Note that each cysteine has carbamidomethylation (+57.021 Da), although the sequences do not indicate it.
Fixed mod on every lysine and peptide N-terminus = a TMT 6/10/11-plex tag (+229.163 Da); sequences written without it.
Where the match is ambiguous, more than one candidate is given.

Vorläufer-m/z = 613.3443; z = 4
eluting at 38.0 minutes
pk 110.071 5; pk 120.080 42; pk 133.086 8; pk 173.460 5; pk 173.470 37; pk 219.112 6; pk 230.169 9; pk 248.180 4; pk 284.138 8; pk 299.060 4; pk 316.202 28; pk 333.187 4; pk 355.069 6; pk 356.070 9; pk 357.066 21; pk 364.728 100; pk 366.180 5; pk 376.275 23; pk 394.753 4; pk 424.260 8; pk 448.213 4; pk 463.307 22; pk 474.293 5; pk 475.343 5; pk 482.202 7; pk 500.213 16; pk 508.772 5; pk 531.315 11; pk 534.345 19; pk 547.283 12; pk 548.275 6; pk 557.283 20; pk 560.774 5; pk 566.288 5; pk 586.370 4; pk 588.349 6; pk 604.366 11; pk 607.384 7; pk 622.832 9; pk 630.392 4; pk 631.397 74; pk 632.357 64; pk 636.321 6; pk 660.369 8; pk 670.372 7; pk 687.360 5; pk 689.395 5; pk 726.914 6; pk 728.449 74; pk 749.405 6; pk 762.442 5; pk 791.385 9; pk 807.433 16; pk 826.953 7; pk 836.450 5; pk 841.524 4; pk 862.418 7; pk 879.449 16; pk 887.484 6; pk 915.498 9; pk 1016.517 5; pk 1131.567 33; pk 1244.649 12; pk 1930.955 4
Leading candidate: LMGTPWTDLFAFLPPASK
ID confidence: high, 99%
Modifications: only the fixed ones; Precursor error: -0.2 ppm; Protein: B30.2/SPRY domain-containing protein (CTHT_0038150, G0S8A7); Location: 408-425; Taxon: Chaetomium thermophilum; Precursor neutral mass: 2449.348 Da; Residues the ladder does not order: L1-M2, P5-W6, T7-D8, F10-F12
Identified fragments: y5(2+) (364.728), y5 (728.449), y4 (631.397), b4 (632.357), F immonium (120.080), b8 (1131.567), y4(2+) (316.202), y1 (376.275), y2 (463.307), y3 (534.345), internal PWTD (500.213), b9 (1244.649), b3 (531.315), a4 (604.366), b6 (915.498), tag ion (230.169), internal PW (284.138), internal FA (219.112), b2 (474.293), internal FAF (366.180), y6 (841.524)

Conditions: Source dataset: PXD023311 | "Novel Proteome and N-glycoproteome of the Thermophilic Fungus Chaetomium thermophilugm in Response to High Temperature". Source organism: Thermochaetoides thermophila. The sample: strain: CGMCC 3.17990; material: mycelium; medium: CCM medium; time: 3 days growth; temperature: 30, 50 and 55 °C mixed in one TMT set; fraction: 18. Cleavage enzyme: trypsin. Which instrument and fragmentation? Q Exactive Plus and HCD.